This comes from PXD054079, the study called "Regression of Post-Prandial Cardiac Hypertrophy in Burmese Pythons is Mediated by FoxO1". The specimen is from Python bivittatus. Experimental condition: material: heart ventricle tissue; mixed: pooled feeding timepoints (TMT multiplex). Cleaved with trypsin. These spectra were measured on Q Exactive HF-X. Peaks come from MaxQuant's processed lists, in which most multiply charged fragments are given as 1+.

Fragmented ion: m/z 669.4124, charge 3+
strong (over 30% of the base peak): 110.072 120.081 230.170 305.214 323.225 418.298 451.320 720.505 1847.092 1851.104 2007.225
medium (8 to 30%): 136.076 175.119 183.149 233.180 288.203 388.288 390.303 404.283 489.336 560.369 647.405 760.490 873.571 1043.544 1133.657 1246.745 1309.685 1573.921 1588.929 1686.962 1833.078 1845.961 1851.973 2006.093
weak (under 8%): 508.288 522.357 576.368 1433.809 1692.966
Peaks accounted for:
720.505	y3
451.320	y1
305.214	tag ion
418.298	b1
760.490	b5
647.405	b4
390.303	a1
1246.745	y8
1588.929	y12
489.336	b2
1133.657	y7
873.571	b6
576.368	b3
Peptide: [TMTpro]-IASAILNSPDLRK[TMTpro] [0.99]
Modified residues: a TMTpro tag on the N-terminus and a TMTpro tag on K13 | Chemical formula: C77[13C]14H158N20[15N]4O25 | Mass error: -1.4 ppm | Bond coverage: 8 of 12 | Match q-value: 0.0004 | Protein match: Aspartate aminotransferase (GOT2, A0A9F2R7H5) | Position in protein: 320-332 | Organism: Python bivittatus | Order not shown by the fragments: N7-D10, L11-R12